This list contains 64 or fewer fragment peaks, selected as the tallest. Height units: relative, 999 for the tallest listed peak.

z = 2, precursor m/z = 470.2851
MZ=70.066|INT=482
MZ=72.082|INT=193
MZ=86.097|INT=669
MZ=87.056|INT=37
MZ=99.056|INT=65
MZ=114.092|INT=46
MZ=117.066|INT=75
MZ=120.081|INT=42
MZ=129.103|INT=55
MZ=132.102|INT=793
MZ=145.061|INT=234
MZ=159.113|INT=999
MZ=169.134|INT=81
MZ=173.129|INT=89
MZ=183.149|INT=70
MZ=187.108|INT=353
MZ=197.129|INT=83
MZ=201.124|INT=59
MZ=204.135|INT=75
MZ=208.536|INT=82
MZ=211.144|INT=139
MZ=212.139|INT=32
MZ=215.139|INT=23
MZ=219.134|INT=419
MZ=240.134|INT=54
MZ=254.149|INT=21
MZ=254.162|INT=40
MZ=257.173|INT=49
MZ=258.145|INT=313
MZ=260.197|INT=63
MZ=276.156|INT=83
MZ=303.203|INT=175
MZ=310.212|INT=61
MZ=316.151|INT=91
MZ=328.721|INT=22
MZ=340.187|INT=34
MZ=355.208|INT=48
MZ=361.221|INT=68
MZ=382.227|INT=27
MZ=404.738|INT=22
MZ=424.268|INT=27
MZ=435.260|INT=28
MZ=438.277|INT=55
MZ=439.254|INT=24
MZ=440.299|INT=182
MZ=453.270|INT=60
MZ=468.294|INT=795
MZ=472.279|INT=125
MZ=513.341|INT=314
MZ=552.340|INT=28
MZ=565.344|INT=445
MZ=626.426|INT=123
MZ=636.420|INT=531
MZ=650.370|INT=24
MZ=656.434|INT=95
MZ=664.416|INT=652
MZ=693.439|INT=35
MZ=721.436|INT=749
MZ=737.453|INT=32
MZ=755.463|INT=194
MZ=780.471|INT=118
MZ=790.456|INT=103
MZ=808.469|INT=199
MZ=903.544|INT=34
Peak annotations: 132.102 [y1 +L]; 219.134 [y2 +S]; 276.156 [y3 +G]; 472.279 [y5 +PV]; 254.162 [b2 +RP]; 355.208 [b3 +T]; 468.294 [b4 +L]; 565.344 [b5 +P]; 664.416 [b6 +V]; 721.436 [b7 +G]; 361.221 [b7²⁺]; 808.469 [b8 +S]; 404.738 [b8²⁺]; 114.092 [y1-H2O]; 201.124 [y2-H2O]; 258.145 [y3-H2O]; 790.456 [b8-H2O]; 440.299 [a4]; 636.420 [a6]; 693.439 [a7]; 780.471 [a8]; 117.066 [GS-CO internal]; 145.061 [GS internal]; 169.134 [PV-CO internal]; 183.149 [LP-CO internal]; 197.129 [PV internal]; 211.144 [LP internal]; 215.139 [TL internal]; 254.149 [PVG internal]; 310.212 [LPV internal]; 70.066 [immonium P]; 72.082 [immonium V]; 86.097 [immonium L/I]
Proposed peptide: RPTLPVGSL (99%)
Formula: C42H74N12O12 | Intensity explained: 70% | Precursor neutral mass: 938.556 Da

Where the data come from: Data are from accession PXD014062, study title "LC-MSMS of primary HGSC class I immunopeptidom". Source species: Homo sapiens. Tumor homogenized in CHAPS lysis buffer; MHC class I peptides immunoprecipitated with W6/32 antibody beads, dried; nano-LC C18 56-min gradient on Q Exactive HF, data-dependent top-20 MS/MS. The peptides were not produced by a protease digestion step. The instrument used was Q Exactive HF.